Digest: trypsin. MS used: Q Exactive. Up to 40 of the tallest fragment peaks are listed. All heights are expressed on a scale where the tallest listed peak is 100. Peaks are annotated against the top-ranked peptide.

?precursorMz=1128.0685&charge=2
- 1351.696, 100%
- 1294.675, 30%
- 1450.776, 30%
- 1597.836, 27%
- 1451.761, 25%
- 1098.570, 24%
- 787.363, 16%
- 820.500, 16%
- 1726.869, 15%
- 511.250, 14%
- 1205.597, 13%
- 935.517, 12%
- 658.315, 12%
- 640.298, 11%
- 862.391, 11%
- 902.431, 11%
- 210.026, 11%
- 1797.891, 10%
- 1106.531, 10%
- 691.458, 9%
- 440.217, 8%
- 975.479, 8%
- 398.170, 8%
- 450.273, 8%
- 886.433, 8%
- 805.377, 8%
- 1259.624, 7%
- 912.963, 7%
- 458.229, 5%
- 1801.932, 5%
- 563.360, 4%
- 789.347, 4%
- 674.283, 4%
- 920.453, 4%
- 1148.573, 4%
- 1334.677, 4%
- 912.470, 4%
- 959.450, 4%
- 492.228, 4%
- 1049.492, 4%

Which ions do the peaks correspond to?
[(450.273, "y4"), (563.360, "y5"), (691.458, "y6"), (820.500, "y7"), (935.517, "y8"), (1294.675, "y11"), (1351.696, "y12"), (1450.776, "y13"), (1597.836, "y14"), (1726.869, "y15"), (1797.891, "y16"), (458.229, "b5"), (658.315, "b7"), (805.377, "b8"), (1205.597, "b12"), (1334.677, "y12-NH3"), (440.217, "b5-H2O"), (511.250, "b6-H2O"), (640.298, "b7-H2O"), (787.363, "b8-H2O"), (886.433, "b9-H2O")]

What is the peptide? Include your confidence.
GTIDAAEFVGPFDDEKLGFVK
Conf.: 0.99

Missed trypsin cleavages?
Yes, 1: after K16.

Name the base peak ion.
It is y12 at m/z 1351.696: the last 12 residues (GPFDDEKLGFVK), charge 1+.

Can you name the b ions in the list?
b5, b7, b8 and b12.

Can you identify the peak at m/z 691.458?
Assignment for m/z 691.458: y6, i.e. the last 6 residues (KLGFVK), charge 1+.